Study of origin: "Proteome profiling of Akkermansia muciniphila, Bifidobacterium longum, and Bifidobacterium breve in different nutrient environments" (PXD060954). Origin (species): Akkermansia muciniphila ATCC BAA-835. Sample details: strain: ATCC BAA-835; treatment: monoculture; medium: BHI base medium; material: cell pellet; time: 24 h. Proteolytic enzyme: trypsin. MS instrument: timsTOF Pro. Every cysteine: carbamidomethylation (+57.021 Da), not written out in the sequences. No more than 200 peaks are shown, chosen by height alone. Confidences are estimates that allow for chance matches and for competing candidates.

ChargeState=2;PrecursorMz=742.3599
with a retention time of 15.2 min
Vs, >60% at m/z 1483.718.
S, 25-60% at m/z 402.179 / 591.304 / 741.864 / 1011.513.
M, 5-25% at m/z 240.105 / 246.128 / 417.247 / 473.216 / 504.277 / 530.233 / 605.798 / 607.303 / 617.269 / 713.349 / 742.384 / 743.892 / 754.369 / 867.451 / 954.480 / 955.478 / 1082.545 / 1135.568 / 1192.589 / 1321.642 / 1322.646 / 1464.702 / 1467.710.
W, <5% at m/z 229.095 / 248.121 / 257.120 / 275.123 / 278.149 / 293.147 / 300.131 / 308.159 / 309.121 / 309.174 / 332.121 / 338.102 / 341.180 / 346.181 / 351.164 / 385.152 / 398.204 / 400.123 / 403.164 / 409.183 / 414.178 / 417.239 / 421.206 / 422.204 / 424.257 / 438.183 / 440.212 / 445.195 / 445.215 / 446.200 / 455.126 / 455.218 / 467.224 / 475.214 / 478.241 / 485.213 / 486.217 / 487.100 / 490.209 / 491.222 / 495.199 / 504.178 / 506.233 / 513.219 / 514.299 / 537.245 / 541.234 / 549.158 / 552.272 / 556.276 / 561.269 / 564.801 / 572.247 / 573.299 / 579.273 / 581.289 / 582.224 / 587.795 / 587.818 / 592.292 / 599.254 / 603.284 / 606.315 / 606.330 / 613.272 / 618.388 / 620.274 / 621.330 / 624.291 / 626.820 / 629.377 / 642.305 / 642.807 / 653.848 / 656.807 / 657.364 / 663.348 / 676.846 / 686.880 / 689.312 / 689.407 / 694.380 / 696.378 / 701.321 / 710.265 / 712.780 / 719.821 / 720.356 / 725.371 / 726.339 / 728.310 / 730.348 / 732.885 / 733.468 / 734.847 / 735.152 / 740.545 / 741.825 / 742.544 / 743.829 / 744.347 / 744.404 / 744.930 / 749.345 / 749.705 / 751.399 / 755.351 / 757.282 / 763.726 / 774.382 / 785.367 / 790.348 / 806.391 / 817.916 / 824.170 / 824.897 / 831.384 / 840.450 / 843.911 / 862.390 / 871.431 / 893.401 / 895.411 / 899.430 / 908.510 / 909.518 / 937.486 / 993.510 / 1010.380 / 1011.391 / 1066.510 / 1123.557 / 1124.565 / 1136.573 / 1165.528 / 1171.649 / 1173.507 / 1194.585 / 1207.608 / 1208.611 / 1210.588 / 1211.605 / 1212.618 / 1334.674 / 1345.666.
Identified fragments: y3 +EIR (417.247); y4 +S (504.277); y5 +S (591.304); y6 +Y (754.369); y7 +L (867.451); y8 +S (954.480); y9 +G (1011.513); y10 +A (1082.545); y11 +Q (1210.588); y11²⁺ (605.798); b3 +CLQ (402.179); b4 +A (473.216); b5 +G (530.233); b6 +S (617.269); b7 +L (730.348); b8 +Y (893.401); y5-H2O (573.299); y9-H2O (993.510); y11-H2O (1192.589); y12-NH3²⁺ (653.848); b3-NH3 (385.152); b5-NH3 (513.219); b6-H2O (599.254); a2 (246.128); prec (1483.718); int GSLY (421.206); y8 13C (955.478)
Leading candidate: CLQAGSLYSSEIR (confidence 0.99)
Elemental formula: C62H102N18O22S
Mass error: -5.7 ppm
Backbone bonds with an ion: 9 of 12
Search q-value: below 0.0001
Observed mass: 1482.705 Da
Residues whose order the peaks leave open: C1-L2, E11-R13